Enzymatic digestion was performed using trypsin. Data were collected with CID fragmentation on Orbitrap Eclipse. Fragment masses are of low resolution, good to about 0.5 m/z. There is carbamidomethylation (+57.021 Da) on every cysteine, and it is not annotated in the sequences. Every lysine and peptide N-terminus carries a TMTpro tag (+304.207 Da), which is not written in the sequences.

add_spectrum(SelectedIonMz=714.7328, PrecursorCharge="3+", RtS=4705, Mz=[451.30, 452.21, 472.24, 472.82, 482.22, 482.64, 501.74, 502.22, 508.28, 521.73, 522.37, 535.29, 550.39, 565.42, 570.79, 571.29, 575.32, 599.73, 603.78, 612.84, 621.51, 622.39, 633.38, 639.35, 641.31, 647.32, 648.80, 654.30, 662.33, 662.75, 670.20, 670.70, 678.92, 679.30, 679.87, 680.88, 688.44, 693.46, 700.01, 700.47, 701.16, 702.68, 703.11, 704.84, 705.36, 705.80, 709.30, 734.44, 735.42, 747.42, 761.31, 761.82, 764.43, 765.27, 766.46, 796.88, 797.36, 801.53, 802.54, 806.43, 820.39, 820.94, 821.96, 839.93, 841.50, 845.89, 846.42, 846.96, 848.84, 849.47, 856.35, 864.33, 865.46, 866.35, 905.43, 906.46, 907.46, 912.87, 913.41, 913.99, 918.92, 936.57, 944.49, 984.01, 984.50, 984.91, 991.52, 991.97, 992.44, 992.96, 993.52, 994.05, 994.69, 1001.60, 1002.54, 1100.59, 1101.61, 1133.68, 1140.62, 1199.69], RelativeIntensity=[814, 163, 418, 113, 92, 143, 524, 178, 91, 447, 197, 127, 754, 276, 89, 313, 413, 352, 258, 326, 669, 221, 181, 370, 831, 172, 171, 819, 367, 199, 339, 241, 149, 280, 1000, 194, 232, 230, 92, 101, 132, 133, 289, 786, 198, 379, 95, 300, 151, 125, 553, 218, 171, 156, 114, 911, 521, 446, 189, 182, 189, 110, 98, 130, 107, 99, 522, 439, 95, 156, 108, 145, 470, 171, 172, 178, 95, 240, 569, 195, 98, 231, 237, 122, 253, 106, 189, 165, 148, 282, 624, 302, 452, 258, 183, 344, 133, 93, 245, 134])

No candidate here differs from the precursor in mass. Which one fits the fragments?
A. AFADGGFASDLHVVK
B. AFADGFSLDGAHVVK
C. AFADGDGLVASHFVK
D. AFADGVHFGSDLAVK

D, sequence AFADGVHFGSDLAVK. b and y ions matched in the spectrum: 10 for A, 9 for B, 8 for C and 23 for D.

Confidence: 99%
Labelled peaks: y1 at 451.30, y1 M+1 at 452.21, b7++ at 501.74, y2 at 550.39, y8++ at 571.29, b8++ at 575.32, b9++ at 603.78, y3 at 621.51, y3 M+1 at 622.39, y9++ at 639.35, b10++ at 647.32, b11++ at 704.84, b4 at 709.30, y4 at 734.44, y4 M+1 at 735.42, b12++ at 761.31, b13++ at 796.88, b14++ at 846.42, y5 at 849.47, b6 at 865.46, b6 M+1 at 866.35, y6 at 936.57, y7 at 993.52, y8 at 1140.62